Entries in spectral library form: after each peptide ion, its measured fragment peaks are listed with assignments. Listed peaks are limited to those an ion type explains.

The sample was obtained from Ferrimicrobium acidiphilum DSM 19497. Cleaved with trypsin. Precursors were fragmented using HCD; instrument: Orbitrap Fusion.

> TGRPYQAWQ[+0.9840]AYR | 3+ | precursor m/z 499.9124
136.075 59 Y immonium
159.091 647 W immonium
175.118 172 y1
258.124 64 internal AW
315.177 77 b3
321.156 71 y2-NH3
338.182 232 y2
352.179 275 b6(2+)
354.161 138 y5-NH3(2+)
362.674 72 y5(2+)
379.187 59 b7-NH3(2+)
387.698 134 b7(2+)
409.219 608 y3
480.738 51 b8(2+)
520.251 192 y4-H2O
538.263 999 y4
545.256 55 b9(2+)
547.299 67 a5
575.293 254 b5
698.839 60 y11(2+)
699.343 73 y11(2+) M+1
703.351 336 b6
746.395 245 a7
757.360 99 b7-NH3
774.388 680 b7
795.378 518 y6
923.442 51 y7
960.460 90 b8
961.460 108 b8 M+1
Confidence: 0.98

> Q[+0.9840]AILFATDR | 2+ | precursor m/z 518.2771
102.055 15 a1
120.081 23 F immonium
173.092 115 a2
175.119 109 y1
183.077 74 b2-H2O
185.128 14 internal AI
199.181 67 internal IL-CO
201.087 303 b2
227.176 46 internal IL
233.165 42 internal LF-CO
261.160 25 internal LF
273.119 13 y2-NH3
286.176 14 a3
290.147 22 y2
296.161 97 b3-H2O
305.153 11 y5(2+)
314.172 170 b3
361.696 18 y6(2+)
374.167 21 y3-NH3
391.194 108 y3
409.245 81 b4-H2O
427.256 19 b4
444.221 22 y4-H2O
445.205 14 y4-NH3
462.232 493 y4
591.291 18 y5-H2O
592.276 19 y5-NH3
609.300 999 y5
704.375 14 y6-H2O
705.363 17 y6-NH3
722.384 721 y6
835.468 185 y7
906.502 19 y8
Confidence: 0.99